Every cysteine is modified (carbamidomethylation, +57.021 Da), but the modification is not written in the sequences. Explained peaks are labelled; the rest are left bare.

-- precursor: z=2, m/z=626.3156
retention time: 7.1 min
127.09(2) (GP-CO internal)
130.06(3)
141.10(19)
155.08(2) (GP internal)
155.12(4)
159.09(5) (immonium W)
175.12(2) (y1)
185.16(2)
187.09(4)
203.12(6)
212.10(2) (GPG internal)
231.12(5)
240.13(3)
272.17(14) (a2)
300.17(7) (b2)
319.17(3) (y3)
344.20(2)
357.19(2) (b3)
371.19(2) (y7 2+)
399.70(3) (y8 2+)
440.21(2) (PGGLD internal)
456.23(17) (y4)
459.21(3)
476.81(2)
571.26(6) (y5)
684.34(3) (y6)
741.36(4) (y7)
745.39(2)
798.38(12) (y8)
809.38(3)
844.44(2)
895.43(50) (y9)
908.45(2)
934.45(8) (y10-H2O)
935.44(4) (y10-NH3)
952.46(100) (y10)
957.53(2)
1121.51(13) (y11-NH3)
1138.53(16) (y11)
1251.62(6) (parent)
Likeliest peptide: IWGPGGLDHSGR
Confidence: 0.99
Could also be: -
PTMs: none; Elemental formula: C55H82N18O16; Matched intensity: 81%; Backbone bonds with an ion: 10 of 11

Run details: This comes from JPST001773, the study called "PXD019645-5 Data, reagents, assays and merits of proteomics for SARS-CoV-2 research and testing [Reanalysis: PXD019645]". Protease: trypsin. The spectra were recorded on Orbitrap Fusion Lumos.